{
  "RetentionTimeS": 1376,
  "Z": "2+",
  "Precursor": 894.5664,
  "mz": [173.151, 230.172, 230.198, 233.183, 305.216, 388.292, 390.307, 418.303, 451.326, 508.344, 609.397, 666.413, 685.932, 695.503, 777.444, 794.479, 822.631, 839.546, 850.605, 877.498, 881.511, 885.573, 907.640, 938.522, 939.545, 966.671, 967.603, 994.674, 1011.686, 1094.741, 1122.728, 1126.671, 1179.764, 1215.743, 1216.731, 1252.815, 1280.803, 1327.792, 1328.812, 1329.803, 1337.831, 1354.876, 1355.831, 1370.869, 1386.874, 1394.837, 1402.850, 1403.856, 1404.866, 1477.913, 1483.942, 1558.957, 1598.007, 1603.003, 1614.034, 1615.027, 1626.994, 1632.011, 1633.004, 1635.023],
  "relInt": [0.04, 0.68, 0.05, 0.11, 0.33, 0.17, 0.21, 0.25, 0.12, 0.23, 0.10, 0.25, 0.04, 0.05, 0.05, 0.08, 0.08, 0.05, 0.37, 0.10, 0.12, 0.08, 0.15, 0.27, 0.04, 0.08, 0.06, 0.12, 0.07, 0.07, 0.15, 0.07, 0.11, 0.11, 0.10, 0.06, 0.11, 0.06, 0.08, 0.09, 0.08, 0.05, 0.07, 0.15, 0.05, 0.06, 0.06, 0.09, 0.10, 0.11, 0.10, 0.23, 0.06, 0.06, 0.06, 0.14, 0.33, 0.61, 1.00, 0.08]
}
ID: (tmtpro)-LK(tmtpro)GSQGTGK(tmtpro) [99%]
Chemical formula: C60[13C]21H141N15[15N]6O22
Monoisotopic mass: 1787.1087 Da
Precursor error: +5.4 ppm
Bond coverage: 8 of 8
Protein match: ATP-dependent 6-phosphofructokinase, platelet type (Pfkp, Q9WUA3)
Location: 700-708
Organism: Mus musculus
Assigned peaks: 451.33: y1, 508.34: y2, 609.40: y3, 666.41: y4, 794.48: y5, 881.51: y6, 938.52: y7, 685.93: y8^2, 418.30: b1, 850.61: b2, 907.64: b3, 994.67: b4, 1122.73: b5, 1179.76: b6, 1280.80: b7, 1337.83: b8, 777.44: y5-17, 390.31: a1, 822.63: a2, 966.67: a4, 885.57: precursor-18^2, 305.22: intact tag

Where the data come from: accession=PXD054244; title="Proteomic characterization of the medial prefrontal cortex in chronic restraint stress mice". The specimen is from Mus musculus. Experimental condition: material: medial prefrontal cortex. Proteins were proteolysed with trypsin. MS instrument: Orbitrap Fusion Lumos.